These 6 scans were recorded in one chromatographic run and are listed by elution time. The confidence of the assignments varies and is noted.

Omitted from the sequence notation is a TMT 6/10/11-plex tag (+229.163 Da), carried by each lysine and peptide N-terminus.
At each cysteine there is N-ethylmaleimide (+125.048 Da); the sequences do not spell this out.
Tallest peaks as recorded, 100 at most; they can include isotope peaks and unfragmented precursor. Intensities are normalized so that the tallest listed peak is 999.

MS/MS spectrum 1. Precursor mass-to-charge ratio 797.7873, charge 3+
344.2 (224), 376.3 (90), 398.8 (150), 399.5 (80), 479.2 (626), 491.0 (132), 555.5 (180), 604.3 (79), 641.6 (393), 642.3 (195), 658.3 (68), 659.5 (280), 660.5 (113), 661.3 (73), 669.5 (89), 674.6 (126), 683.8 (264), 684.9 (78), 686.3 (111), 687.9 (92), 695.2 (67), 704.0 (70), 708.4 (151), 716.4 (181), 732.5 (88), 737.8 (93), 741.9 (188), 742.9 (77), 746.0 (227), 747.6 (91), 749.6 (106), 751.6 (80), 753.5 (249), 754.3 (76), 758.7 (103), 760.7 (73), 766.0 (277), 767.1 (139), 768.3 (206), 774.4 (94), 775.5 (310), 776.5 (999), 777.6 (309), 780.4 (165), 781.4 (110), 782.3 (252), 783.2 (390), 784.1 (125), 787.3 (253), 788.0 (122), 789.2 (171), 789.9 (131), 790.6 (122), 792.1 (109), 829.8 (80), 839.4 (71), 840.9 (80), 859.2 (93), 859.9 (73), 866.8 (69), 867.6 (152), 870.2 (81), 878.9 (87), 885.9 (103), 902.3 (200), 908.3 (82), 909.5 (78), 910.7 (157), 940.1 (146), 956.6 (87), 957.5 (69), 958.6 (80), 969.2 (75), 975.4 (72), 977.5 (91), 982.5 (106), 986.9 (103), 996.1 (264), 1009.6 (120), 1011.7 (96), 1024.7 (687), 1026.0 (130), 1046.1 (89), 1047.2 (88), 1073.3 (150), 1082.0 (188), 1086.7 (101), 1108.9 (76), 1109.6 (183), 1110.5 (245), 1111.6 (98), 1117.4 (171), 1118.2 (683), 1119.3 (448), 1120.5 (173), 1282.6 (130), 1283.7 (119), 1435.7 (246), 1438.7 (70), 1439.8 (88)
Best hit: NPFAHLAEPLDAAQPGKR isolated at M+1, probability 0.85 or NPFAHLAEPLDAAQ[Deamidated]PGKR, probability 0.10
Intensity explained: 17%; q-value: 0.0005; Taxon: Mus musculus
Annotated peaks (first sequence): y10++ 641.6; b4 659.5; b12++ 753.5; b1 344.2; y15++ 902.3; b4-NH3 642.3; b8 1109.6; b8++ 555.5; b13++ or y13-H2O++ 789.2; y6-H2O 867.6; b7++ 491.0; y4 686.3; y7 956.6; b17++ 1108.9; y16++ 975.4; y14++ 866.8

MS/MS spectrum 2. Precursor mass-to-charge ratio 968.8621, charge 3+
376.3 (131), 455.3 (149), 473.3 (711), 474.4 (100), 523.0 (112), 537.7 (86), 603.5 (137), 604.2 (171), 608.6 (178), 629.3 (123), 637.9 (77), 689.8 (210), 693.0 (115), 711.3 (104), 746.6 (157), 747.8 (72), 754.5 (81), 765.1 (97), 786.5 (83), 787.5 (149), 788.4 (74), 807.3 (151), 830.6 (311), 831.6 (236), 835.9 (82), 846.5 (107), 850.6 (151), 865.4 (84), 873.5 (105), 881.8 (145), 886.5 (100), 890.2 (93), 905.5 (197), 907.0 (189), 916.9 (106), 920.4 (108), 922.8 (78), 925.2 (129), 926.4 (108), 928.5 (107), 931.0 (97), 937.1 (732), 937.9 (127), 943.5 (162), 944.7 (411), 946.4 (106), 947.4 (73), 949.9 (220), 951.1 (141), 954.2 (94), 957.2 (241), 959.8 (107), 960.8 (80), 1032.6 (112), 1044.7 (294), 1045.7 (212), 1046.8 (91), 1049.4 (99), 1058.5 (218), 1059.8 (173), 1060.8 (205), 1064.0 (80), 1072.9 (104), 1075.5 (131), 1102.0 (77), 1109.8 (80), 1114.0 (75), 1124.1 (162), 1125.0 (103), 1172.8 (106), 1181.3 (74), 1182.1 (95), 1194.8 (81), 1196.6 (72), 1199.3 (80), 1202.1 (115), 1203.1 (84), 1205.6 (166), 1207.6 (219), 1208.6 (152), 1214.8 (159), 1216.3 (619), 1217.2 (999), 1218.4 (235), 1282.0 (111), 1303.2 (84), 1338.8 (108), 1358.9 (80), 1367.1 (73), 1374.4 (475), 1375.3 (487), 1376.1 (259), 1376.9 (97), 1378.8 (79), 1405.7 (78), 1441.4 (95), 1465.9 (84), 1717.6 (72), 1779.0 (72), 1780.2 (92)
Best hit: ANQNESSNMSFSYGLTIKPK isolated at M+1, probability 0.99
Intensity explained: 23%; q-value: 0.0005; Taxon: Mus musculus
Annotated peaks: y2 473.3; b18++ 1216.3; y3 830.6; y5 1044.7; y5 M+1 1045.7; b9 1205.6; y4 or b7-NH3 943.5; y16++ 1124.1; y7 1214.8; y2-H2O 455.3; y1 376.3; y5++ 523.0; b6 873.5; y2 M+1 474.4; b5 786.5; b10-H2O++ 637.9; y17++ 1181.3; y7-H2O 1196.6

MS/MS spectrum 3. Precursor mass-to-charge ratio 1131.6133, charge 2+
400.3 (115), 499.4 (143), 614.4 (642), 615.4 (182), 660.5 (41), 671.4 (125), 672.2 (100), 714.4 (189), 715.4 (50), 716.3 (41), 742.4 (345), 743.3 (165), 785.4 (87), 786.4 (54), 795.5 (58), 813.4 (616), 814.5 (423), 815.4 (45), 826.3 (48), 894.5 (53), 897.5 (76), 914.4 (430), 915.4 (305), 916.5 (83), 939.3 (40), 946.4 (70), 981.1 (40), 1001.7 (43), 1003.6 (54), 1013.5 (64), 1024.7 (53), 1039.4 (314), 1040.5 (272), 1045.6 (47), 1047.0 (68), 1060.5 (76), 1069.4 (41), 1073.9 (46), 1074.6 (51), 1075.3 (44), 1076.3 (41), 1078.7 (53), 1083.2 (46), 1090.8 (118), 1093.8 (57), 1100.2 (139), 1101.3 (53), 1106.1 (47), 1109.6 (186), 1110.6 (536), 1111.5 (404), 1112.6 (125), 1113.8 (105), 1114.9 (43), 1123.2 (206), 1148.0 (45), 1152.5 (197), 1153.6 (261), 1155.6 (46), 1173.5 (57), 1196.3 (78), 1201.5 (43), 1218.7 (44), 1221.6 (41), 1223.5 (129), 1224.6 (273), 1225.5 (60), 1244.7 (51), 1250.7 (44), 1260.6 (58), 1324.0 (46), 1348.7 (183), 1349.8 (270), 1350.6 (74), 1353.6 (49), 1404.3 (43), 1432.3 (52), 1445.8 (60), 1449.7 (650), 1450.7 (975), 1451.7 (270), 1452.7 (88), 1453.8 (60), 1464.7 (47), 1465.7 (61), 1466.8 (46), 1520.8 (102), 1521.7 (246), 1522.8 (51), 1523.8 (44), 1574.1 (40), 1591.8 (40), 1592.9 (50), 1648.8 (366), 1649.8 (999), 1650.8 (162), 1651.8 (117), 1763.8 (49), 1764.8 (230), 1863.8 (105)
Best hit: GIVN[Deamidated]GAAPELPVPTGGPMAGAR, probability 0.99
Intensity explained: 44%; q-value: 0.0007; Taxon: Mus musculus
Annotated peaks: y15 1449.7; b4 614.4; b7 813.4; y12 1110.6; y10 914.4; y12 M+1 1111.5; y18 1648.8; b6 742.4; b9 1039.4; y10 M+1 915.4; b10 1152.5; a6 714.4; b12 1348.7; b4 M+1 615.4; b6 M+1 743.3; b3 499.4; y13 1223.5; b5 671.4; b2 400.3; y16 1520.8; a7 785.4; y10-NH3 897.5; y11 1013.5; b13 1445.8; b7-H2O 795.5; y19 1763.8; a11 1221.6; y17 1591.8

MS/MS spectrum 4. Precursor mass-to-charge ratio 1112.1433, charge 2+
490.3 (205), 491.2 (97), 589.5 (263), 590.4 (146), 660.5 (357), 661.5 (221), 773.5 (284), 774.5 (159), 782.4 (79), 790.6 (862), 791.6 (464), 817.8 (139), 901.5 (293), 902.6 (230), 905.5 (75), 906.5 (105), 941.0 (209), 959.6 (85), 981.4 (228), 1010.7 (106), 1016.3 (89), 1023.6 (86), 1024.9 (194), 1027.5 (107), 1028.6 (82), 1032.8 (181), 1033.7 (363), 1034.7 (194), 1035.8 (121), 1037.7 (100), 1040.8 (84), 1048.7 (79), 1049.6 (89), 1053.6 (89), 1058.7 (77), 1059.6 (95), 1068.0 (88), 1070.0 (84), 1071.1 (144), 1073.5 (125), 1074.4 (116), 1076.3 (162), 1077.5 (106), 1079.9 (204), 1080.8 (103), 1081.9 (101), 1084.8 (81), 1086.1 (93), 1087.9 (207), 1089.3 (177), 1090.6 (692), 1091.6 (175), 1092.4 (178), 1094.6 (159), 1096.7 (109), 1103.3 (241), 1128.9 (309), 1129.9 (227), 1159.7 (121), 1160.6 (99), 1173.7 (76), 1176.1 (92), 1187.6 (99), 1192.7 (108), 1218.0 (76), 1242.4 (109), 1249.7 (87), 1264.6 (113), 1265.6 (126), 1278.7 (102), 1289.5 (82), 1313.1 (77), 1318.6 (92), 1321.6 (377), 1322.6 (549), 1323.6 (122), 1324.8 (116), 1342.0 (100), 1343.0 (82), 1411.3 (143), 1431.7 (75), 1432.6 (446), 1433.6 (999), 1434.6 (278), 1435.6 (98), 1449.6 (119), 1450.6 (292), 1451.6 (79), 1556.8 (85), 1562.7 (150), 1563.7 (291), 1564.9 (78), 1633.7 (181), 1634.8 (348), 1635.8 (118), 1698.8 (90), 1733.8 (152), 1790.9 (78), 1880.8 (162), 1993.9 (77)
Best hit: LFVALQ[Deamidated]GCMDKGK, probability 0.90
Intensity explained: 39%; Taxon: Mus musculus
Annotated peaks: b10 1433.6; y3 790.6; y3 M+1 791.6; y7 1321.6; b4 660.5; y10 1634.8; y8 1450.6; y9 1563.7; b5 773.5; b10 M+1 1434.6; b3 589.5; p-H2O++ 1103.3; y12++ 941.0; b2 490.3; y12 1880.8; b5 M+1 774.5; y11 1733.8; y10 M+1 1635.8; y6 1264.6; b8 1187.6; b9 1318.6; b7 959.6; y9++ 782.4; y8 M+1 1451.6; b11 1790.9; y9 M+1 1564.9; y4 905.5

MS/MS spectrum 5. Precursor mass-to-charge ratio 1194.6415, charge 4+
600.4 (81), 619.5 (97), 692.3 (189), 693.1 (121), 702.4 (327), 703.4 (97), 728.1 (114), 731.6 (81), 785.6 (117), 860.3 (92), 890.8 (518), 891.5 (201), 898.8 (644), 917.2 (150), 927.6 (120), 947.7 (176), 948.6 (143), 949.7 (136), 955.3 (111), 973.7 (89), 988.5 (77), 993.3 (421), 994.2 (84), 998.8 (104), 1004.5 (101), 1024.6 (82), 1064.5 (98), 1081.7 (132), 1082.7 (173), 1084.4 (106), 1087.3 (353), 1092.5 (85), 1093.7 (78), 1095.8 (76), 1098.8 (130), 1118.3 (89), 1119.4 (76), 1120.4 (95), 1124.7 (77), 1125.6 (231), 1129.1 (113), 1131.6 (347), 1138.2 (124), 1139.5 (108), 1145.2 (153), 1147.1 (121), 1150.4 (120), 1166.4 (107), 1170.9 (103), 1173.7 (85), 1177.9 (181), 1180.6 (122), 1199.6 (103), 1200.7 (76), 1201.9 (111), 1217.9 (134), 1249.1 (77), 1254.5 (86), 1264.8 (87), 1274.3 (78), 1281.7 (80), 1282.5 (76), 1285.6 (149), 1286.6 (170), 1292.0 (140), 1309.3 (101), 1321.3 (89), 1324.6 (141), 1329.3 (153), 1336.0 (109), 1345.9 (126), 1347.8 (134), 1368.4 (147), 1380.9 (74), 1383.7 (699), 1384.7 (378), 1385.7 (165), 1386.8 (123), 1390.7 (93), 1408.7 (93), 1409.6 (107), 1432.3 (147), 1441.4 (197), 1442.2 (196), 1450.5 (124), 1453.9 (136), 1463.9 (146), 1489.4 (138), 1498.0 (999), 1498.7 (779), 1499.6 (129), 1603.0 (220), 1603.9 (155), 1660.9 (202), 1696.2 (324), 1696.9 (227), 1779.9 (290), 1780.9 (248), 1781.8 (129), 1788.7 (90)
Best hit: GQSTVPPCTASPEPVKAAEQMSTLPIDAPSPLENLEQK isolated at M+2, probability 0.70 or GQ[Deamidated]STVPPCTASPEPVKAAEQMSTLPIDAPSPLENLEQK isolated at M+1, probability 0.10 or other, probability 0.20
Annotated peaks (first sequence): b24++ 1498.0; y10 or b11 1383.7; y14++ 890.8; b5 702.4; y27++ or b28++ 1696.2; y14 1779.9; y14 M+1 1780.9; b26++ 1603.0; b23++ 1441.4; y9 1286.6; b19++ 1217.9; y12++ 785.6; y8 1199.6; b5 M+1 703.4; b22++ 1390.7; y5 860.3; y8++ 600.4; b20++ 1281.7; b8 1124.7; y16-H2O++ 988.5; y8 M+1 1200.7

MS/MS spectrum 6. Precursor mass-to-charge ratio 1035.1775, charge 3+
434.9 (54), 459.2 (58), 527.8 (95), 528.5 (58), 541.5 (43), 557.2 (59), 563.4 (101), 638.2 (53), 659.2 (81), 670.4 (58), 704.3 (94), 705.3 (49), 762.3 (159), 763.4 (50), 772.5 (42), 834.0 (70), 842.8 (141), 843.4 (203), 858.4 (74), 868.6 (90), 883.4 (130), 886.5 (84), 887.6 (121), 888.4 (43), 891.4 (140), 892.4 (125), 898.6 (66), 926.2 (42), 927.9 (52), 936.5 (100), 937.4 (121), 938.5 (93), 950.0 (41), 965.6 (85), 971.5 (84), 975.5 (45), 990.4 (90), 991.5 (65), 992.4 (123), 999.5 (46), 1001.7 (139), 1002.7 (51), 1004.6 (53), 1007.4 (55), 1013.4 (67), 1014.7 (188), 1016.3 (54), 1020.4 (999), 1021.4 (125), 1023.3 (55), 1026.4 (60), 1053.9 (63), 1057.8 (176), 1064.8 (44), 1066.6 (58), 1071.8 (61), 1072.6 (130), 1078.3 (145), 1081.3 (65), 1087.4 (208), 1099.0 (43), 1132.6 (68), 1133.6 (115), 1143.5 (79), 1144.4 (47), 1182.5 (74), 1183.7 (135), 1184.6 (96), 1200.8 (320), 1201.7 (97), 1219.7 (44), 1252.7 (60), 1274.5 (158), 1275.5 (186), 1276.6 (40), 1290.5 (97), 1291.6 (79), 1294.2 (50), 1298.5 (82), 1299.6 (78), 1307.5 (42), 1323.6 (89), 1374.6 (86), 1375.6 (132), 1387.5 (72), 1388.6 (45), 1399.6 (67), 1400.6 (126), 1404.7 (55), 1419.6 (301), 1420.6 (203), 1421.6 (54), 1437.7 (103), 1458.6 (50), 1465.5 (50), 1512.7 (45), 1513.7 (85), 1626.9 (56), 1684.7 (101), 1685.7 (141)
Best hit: ICDPGLTSFEPEALGNLVEGMDFHR isolated at M+2, probability 0.90
Intensity explained: 13%; Taxon: Mus musculus
Annotated peaks: y6 762.3; y11 1274.5; y15++ 842.8; y7 891.4; y15 1684.7; y8 990.4; y12 1387.5; b10-H2O 1399.6; y8 M+1 991.5; y4-NH3 557.2; y3 459.2; y6 M+1 763.4; y13 1458.6; y12 M+1 1388.6

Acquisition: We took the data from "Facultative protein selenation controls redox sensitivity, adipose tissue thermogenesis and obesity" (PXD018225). Taxon: Mus musculus. The digesting enzyme was trypsin. The mass spectrometer used was LTQ Orbitrap Velos, with CID as the fragmentation method. MS2 resolution: low (0.5 m/z tolerance).